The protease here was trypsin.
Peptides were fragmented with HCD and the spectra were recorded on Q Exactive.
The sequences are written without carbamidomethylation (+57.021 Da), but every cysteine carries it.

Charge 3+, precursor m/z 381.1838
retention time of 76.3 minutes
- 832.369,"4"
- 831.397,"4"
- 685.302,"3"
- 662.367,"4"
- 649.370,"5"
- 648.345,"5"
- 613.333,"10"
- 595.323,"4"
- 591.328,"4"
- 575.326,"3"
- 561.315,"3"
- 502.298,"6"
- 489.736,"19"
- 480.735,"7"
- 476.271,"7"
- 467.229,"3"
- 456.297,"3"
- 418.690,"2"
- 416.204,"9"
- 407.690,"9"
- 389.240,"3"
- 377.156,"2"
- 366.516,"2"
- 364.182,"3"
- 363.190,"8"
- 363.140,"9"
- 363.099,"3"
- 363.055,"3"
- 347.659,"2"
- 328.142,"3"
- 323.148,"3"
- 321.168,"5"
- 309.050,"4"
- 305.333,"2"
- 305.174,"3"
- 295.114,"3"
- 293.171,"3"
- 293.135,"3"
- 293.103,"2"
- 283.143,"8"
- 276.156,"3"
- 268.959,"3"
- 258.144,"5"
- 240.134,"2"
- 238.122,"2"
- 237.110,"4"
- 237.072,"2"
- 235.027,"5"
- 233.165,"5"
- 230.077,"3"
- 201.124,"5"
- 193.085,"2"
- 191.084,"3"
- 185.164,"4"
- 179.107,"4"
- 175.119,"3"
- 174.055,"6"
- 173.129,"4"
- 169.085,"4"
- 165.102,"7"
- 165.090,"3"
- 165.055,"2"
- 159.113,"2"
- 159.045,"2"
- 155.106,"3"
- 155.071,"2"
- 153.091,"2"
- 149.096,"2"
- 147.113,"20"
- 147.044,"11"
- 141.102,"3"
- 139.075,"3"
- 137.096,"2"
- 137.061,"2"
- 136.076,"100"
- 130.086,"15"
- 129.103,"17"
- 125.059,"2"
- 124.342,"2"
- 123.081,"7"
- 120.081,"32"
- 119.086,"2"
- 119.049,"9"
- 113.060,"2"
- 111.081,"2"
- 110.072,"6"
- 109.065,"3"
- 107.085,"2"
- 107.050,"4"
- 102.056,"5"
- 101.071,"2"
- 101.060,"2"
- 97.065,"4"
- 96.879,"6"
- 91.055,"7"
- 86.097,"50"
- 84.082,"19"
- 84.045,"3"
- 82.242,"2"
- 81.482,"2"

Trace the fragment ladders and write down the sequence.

The precursor at m/z 381.1838, charge 3+, has a neutral mass of 1140.530 Da.

y series, read from the C-terminus, starting from water plus a proton (19.018):
y1 147.113: +128.095 = K
y2 276.156: +129.043 = E
y3 389.240: +113.084 = L/I
y4 476.271: +87.031 = S
y5 613.333: +137.062 = H
y? 831.397: +218.064 = possibly A + M(+15.99), or M + S
How far from the last y ion to MH+? 310.14 = possibly F + Y

These steps get as far as [gap 310.14][gap 218.064]HSLEK, leaving the gaps open. L stands for leucine or isoleucine, which have the same mass.

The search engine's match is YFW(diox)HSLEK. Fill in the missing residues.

310.14 = YF (calculated 310.132)
218.064 = W(diox) (calculated 218.069)
Its calculated mass is 1140.524 Da, and the precursor gives 1140.530.

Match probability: 90%
Ion assignments:
84.045,E-H2O immonium
84.082,K-NH3 immonium
86.097,L/I immonium
102.056,E immonium
110.072,H immonium
120.081,F immonium
129.103,y1-H2O
130.086,y1-NH3
136.076,Y immonium
147.113,y1
173.129,int. SL-CO
201.124,int. SL
258.144,y2-H2O
276.156,y2
283.143,a2
377.156,b5²⁺
389.240,y3
407.690,y6-NH3²⁺
416.204,y6²⁺
467.229,int. HSLE
476.271,y4
480.735,y7-H2O²⁺
489.736,y7²⁺
595.323,y5-H2O
613.333,y5
831.397,y6